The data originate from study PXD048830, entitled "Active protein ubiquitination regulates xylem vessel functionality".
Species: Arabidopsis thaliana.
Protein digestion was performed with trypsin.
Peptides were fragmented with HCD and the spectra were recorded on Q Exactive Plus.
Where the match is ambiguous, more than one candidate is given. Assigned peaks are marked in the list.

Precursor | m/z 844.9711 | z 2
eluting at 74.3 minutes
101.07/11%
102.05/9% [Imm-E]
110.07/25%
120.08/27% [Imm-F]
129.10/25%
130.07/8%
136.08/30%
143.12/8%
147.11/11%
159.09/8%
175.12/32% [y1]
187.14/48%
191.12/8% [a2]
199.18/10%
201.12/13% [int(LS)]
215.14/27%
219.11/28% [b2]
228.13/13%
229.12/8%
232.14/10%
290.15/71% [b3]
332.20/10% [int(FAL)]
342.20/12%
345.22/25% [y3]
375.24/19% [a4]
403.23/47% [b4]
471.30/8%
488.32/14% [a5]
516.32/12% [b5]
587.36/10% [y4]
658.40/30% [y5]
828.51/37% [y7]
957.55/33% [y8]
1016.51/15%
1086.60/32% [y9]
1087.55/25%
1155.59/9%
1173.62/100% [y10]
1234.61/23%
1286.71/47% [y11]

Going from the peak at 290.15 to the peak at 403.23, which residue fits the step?
The distance between the peaks is 113.08, which fits the residue mass of leucine or isoleucine (L/I), 113.08.

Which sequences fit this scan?
AFALLSEEGIAK(gg)GIR, probability 0.99

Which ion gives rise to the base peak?
m/z 1173.62 is identified as y10, representing the last 10 residues (SEEGIAKGIR), charge 1+.

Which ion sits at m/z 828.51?
It is y7 at m/z 828.51: the last 7 residues (GIAKGIR), charge 1+.

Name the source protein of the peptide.
Alanine--tRNA ligase (ALATS, P36428), residues 778 to 792 (other genes whose proteins hold it: 4).

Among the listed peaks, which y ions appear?
y1, y3, y4, y5, y7, y8, y9, y10 and y11.